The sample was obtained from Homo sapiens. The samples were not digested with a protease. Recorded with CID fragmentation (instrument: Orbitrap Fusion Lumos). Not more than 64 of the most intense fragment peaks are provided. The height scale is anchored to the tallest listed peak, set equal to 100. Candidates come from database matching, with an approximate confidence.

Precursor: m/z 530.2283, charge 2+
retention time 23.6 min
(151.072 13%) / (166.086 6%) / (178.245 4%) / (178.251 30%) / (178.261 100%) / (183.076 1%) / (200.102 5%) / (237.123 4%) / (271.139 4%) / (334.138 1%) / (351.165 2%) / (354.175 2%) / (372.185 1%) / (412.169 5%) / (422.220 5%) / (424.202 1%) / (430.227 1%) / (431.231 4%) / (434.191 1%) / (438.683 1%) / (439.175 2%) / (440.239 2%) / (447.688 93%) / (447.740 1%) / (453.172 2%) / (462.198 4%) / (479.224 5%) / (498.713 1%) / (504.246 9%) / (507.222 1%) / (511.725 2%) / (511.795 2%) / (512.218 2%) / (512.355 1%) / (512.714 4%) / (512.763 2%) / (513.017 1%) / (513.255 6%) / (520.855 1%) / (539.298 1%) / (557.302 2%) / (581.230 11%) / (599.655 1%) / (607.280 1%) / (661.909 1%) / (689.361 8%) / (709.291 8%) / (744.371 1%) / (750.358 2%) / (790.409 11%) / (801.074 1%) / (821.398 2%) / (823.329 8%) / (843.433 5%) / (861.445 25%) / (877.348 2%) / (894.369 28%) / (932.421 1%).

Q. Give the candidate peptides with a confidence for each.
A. HDEAQQNAF, probability 99%

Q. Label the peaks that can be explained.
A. 166.09: y1, 200.10: int. AQ, 237.12: y2, 334.14: y3-17, 351.17: y3, 412.17: b7^2+, 438.68: b8-18^2+, 439.18: b8-17^2+, 447.69: b8^2+, 453.17: b4, 462.20: y4-17, 479.22: y4, 581.23: b5, 607.28: y5, 709.29: b6, 823.33: b7, 877.35: b8-17, 894.37: b8